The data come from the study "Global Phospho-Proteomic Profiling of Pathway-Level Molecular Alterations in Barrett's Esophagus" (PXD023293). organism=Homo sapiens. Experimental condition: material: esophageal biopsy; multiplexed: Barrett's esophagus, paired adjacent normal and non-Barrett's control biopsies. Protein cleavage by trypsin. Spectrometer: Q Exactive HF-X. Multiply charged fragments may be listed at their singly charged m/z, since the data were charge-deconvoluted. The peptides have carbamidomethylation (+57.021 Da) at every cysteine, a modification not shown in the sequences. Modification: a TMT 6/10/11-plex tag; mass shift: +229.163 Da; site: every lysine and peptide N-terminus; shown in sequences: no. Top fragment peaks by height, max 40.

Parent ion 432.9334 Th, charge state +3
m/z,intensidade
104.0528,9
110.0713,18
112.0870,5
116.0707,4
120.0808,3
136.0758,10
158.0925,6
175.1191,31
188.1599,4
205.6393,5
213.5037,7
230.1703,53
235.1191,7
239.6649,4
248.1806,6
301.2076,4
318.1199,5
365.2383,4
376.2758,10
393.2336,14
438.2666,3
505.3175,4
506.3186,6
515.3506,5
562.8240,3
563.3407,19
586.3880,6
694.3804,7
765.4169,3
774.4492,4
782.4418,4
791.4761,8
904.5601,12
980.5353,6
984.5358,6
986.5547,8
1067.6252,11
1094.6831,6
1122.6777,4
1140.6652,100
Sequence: YIGMAKR
Conf.: almost certain, 99%
Alternatives: none found
PTMs: only the fixed ones
Calculated monoisotopic mass: 1295.7790 Da
Precursor error: -0.5 ppm
Share of listed intensity explained: 49%
Cleavages seen: 6 of 6
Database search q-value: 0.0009
Protein's organism: Homo sapiens
Order not shown by the fragments: none
Ion assignments: 104.0528 is immonium M, 112.0870 is immonium R-NH3, 136.0758 is immonium Y, 158.0925 is y1-NH3, 175.1191 is y1, 230.1703 is cleaved tag, 365.2383 is a1, 393.2336 is b1, 506.3186 is b2, 515.3506 is y2-NH3, 563.3407 is b3, 586.3880 is y3-NH3, 694.3804 is b4, 765.4169 is b5, 774.4492 is y5-NH3, 791.4761 is y5, 904.5601 is y6, 1094.6831 is a6, 1122.6777 is b6